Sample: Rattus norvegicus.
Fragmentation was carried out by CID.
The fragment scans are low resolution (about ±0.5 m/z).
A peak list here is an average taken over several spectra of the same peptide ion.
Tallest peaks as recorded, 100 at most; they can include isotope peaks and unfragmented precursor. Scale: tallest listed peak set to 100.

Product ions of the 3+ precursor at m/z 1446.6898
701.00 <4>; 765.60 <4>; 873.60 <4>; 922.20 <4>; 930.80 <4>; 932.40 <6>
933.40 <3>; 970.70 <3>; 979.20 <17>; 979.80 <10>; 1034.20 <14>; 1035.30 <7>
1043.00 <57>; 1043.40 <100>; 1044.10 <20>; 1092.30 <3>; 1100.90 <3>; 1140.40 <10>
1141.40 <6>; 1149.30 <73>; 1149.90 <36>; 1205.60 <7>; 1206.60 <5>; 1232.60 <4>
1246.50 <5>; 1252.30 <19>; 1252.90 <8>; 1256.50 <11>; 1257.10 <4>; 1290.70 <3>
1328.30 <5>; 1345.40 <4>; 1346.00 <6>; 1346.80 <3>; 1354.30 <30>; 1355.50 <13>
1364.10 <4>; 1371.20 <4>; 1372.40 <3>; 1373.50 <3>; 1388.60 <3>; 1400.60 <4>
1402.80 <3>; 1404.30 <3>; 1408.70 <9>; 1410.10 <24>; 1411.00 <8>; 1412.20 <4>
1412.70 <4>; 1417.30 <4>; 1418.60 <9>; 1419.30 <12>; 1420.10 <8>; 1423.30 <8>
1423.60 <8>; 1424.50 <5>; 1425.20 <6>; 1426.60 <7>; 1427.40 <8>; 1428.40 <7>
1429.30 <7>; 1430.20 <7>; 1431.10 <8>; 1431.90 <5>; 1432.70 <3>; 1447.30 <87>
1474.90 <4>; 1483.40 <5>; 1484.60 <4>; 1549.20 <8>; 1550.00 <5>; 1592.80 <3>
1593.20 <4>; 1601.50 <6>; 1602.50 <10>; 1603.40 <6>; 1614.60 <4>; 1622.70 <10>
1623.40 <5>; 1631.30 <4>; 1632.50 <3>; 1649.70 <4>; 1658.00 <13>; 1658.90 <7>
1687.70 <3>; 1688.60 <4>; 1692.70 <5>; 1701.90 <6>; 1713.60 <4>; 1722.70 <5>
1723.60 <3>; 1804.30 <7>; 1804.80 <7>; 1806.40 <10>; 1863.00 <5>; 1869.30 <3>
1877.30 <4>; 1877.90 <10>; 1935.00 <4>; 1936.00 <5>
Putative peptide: LNEIDFYEAFMEEPVTIPDKPNSEEEIVSFVEEHRR, 0.99
Theoretical neutral mass: 4337.0474 Da | Explained intensity: 34% | Bond coverage: 14 of 35 | Protein: Calsequestrin-1 (Casq1, P19633) | Species: Rattus norvegicus | Stretches of unproven order: L1-I4, F6-E8, F10-M11, P14-V15, P18-D19, P21-E25, E26-E33, H34-R36
Matched peaks: 1400.60 = y11, 979.20 = y16++, 1043.40 = y17++, 1149.30 = y19++, 1205.60 = y20++, 1256.50 = y21++, 1354.30 = y23++, 1418.60 = y24++, 1483.40 = y25++, 1622.70 = y27++, 1658.00 = y28++, 1252.30 = y31+++, 1935.00 = y32++, 1936.00 = b33++, 1410.10 = y24-H2O++ or y24-NH3++